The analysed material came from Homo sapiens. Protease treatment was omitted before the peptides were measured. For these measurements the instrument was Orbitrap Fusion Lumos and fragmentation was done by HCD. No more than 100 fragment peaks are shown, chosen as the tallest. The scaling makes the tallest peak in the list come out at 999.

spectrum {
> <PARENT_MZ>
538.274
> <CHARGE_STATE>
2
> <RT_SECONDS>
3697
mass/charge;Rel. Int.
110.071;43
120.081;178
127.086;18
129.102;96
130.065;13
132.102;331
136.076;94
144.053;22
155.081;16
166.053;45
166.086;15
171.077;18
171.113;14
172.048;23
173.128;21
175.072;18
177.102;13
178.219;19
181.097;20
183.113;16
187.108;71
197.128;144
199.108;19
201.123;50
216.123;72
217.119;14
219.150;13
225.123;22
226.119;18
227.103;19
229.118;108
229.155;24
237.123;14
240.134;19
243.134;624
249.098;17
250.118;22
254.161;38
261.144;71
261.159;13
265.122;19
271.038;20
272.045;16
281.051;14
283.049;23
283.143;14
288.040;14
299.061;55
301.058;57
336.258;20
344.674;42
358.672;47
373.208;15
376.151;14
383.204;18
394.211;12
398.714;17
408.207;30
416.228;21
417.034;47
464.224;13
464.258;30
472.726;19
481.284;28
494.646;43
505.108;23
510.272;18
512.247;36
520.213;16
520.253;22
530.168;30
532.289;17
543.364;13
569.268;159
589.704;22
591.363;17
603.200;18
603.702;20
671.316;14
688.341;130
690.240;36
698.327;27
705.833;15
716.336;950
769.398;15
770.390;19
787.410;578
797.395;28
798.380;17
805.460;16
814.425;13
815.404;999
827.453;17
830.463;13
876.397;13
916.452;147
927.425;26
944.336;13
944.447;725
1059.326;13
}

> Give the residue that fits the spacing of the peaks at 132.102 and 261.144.
The two peaks differ by 129.042; this matches glutamate (E), residue mass 129.043.

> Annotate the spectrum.
132.102 -> y1+, 261.144 -> y2+, 254.161 -> b2+, 383.204 -> b3+, 512.247 -> b4+, 569.268 -> b5+, 716.336 -> b6+, 358.672 -> b6++, 815.404 -> b7+, 408.207 -> b7++, 944.447 -> b8+, 472.726 -> b8++, 243.134 -> y2-H2O+, 698.327 -> b6-H2O+, 797.395 -> b7-H2O+, 798.380 -> b7-NH3+, 927.425 -> b8-NH3+, 688.341 -> a6+, 787.410 -> a7+, 916.452 -> a8+, 199.108 -> internal-PE-CO, 201.123 -> internal-VE-CO, 227.103 -> internal-PE, 229.118 -> internal-VE, 120.081 -> imm. F

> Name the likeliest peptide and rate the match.
RPEEGFVEL
Reliability: very high, 99%

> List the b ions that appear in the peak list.
b2, b3, b4, b5, b6, b7 and b8.

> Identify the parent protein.
tRNA-splicing endonuclease subunit Sen54 (TSEN54, Q7Z6J9), residues 83 to 91.

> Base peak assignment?
m/z 815.404, ion b7+, the first 7 residues (RPEEGFV), charge 1+.

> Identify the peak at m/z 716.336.
The ion observed at m/z 716.336 is b6+. It represents the first 6 residues (RPEEGF), charge 1+.